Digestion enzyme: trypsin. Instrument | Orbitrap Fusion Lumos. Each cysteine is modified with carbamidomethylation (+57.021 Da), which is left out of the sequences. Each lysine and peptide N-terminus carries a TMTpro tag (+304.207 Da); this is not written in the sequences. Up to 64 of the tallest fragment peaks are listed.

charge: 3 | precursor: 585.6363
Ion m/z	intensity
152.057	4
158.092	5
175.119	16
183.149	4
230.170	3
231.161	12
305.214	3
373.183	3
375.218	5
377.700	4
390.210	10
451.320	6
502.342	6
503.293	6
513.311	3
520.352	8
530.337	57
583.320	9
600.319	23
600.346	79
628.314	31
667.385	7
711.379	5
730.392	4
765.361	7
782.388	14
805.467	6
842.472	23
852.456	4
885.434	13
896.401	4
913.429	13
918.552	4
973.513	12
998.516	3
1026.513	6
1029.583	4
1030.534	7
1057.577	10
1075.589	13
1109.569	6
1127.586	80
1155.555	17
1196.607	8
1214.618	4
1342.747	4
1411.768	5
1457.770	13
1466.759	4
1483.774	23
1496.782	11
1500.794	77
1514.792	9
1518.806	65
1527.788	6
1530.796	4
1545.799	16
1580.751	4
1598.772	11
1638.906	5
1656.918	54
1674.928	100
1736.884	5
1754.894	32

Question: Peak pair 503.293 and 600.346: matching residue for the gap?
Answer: The match is proline (P): gap 97.053, residue mass 97.053.

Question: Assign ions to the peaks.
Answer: {"y1 +R": 175.119, "y4 +GSA": 390.210, "y5 +L": 503.293, "y6 +P": 600.346, "y8 +LE": 842.472, "y9 +M": 973.513, "y10 +G": 1030.534, "y11 +P": 1127.586, "b1 2+ +R": 231.161, "b2 +S[+79.9663]": 628.314, "b4 +PG": 782.388, "b5 +M": 913.429, "b6 +L": 1026.513, "b7 +E": 1155.555, "y1-NH3": 158.092, "y4-NH3": 373.183, "y6-NH3": 583.320, "y7-H2O": 711.379, "y11-H2O": 1109.569, "y12-H3PO4": 1196.607, "b2-H3PO4": 530.337, "b4-NH3": 765.361, "b5-NH3": 896.401, "b7-H3PO4": 1057.577, "b11-H3PO4": 1411.768, "a2": 600.319, "a5": 885.434, "a6": 998.516, "p": 1754.894, "cleaved tag": 305.214}

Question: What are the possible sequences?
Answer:
  RS[+79.9663]PGMLEPLGSAR | 0.99